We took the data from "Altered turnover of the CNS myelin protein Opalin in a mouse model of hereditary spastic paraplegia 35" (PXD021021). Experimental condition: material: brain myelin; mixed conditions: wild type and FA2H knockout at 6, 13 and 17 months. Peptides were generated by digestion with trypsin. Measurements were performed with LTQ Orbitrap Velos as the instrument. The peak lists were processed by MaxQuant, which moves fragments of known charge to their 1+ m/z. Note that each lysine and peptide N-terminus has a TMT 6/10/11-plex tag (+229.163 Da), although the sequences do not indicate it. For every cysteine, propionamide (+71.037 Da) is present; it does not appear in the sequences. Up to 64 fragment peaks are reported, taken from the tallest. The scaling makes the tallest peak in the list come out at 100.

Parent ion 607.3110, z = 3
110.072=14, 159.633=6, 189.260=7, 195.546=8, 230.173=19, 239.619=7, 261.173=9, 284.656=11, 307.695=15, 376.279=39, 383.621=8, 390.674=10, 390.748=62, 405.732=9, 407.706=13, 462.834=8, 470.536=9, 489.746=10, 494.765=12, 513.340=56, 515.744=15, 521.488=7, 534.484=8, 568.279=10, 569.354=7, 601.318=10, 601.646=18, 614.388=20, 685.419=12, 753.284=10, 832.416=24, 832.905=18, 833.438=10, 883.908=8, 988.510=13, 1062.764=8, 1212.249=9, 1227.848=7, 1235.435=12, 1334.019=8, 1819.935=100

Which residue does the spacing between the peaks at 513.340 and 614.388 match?
Measured gap 101.048 versus residue mass 101.048: a match to threonine (T).

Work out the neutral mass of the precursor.
That works out to 1818.911 Da: (m/z − 1.00728) × 3.

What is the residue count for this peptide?
11 amino acid residues.

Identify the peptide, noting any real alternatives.
HNSYTCEATHK, probability 0.99

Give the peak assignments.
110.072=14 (imm H), 159.633=6 (?), 189.260=7 (?), 195.546=8 (?), 230.173=19 (whole tag), 239.619=7 (?), 261.173=9 (?), 284.656=11 (b3++), 307.695=15 (y3++), 376.279=39 (y1), 383.621=8 (?), 390.674=10 (?), 390.748=62 (?), 405.732=9 (?), 407.706=13 (b5-H2O++), 462.834=8 (?), 470.536=9 (?), 489.746=10 (?), 494.765=12 (y6++), 513.340=56 (y2), 515.744=15 (?), 521.488=7 (?), 534.484=8 (?), 568.279=10 (?), 569.354=7 (?), 601.318=10 (?), 601.646=18 (?), 614.388=20 (y3), 685.419=12 (y4), 753.284=10 (?), 832.416=24 (b5), 832.905=18 (?), 833.438=10 (?), 883.908=8 (?), 988.510=13 (y6), 1062.764=8 (?), 1212.249=9 (?), 1227.848=7 (?), 1235.435=12 (?), 1334.019=8 (?), 1819.935=100 (?)